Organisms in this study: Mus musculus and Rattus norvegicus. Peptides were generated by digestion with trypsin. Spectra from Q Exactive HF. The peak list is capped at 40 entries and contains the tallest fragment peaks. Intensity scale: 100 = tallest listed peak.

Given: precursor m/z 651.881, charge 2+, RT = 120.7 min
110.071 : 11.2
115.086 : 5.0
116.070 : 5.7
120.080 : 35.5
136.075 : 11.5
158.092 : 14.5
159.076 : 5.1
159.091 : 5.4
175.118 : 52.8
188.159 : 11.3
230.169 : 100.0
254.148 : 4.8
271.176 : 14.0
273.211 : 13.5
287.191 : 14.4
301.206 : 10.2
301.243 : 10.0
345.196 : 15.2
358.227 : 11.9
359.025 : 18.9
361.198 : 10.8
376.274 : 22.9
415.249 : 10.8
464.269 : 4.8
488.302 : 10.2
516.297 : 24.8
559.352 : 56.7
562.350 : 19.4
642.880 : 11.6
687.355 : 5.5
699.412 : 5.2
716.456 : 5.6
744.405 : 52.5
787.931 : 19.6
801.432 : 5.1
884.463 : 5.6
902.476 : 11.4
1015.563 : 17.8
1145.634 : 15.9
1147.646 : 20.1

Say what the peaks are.
175.118  y1
559.352  y5
287.191  b1
358.227  b2
415.249  b3
516.297  b4
744.405  b6
801.432  b7
902.476  b8
1015.563  b9
158.092  y1-NH3
271.176  y2-NH3
464.269  y9-H2O++
884.463  b8-H2O
488.302  a4
642.880  p-H2O++
159.076  internal GT
230.169  intact tag

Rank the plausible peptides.
[TMT6plex]-GAGTLDGTLIR
How sure: 99%